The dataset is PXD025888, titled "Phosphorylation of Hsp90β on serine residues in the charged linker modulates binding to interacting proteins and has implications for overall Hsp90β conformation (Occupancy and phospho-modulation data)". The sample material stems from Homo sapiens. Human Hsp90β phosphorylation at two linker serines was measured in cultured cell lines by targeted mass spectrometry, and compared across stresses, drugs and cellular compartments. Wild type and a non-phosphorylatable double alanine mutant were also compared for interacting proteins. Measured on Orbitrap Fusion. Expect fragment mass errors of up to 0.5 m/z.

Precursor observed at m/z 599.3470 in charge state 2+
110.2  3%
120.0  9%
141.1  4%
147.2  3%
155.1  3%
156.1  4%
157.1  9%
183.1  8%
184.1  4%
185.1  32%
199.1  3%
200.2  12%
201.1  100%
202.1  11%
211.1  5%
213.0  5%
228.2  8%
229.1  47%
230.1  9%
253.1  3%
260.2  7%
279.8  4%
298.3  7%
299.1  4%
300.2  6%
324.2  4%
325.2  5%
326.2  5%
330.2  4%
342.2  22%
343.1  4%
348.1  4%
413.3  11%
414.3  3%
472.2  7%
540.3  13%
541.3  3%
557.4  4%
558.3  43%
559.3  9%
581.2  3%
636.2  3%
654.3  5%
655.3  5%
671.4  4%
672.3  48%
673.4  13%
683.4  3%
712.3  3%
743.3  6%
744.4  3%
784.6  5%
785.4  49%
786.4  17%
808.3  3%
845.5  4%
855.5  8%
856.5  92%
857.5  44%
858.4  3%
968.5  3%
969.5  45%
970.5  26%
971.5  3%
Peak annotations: y1 +R[Label:13C(6)15N(4)] (185.1), y2 +Y (348.1), y4 +PL (558.3), y5 +N (672.3), y6 +L (785.4), y7 +A (856.5), y8 +I (969.5), b2 +DI (229.1), b3 +I (342.2), b4 +A (413.3), y2-H2O (330.2), y4-H2O (540.3), y5-H2O (654.3), b2-H2O (211.1), b3-H2O (324.2), a2 (201.1), b4 isotope (414.3), y4 isotope (559.3), y5 isotope (673.4), y6 isotope (786.4), y7 isotope (857.5), y8 isotope (970.5)
ID: DIIALNPLYR[Label:13C(6)15N(4)], probability 99%
Modified residues: a heavy SILAC label on R10; Protein's organism: Homo sapiens; Neutral mass: 1196.679 Da